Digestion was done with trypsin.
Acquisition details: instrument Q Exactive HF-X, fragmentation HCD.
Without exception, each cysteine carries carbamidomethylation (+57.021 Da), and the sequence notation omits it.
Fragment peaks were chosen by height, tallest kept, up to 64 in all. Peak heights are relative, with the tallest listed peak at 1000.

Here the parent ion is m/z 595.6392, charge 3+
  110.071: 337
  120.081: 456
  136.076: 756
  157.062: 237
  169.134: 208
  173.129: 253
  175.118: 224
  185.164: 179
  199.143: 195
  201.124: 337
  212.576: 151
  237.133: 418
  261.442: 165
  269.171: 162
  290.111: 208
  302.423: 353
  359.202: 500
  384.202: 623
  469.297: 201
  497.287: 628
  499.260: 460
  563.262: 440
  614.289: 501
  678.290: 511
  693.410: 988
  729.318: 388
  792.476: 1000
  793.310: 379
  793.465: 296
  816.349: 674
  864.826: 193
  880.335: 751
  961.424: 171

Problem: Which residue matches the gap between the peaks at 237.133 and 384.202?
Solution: Delta = 147.069; match: phenylalanine (F) (residue mass 147.068).

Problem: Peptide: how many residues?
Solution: The peptide is 16 residues long.

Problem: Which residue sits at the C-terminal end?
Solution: Residue: arginine (R).

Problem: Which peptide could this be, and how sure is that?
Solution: VHFLPVVISDN[+0.9840]GM[+15.9949]PSR (99%)

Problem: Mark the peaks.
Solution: {"imm. H": 110.071, "imm. F": 120.081, "int IS-CO": 173.129, "y1+": 175.118, "int VV": 199.143, "int IS": 201.124, "b2+": 237.133, "y3+": 359.202, "b3+": 384.202, "b4+": 497.287, "y5-CH4SO+": 499.260, "y5+": 563.262, "y6-CH4SO+": 614.289, "y6+": 678.290, "b6+": 693.410, "y7-CH4SO+": 729.318, "b7+": 792.476, "y7+": 793.310, "y8-CH4SO+": 816.349, "y8+": 880.335}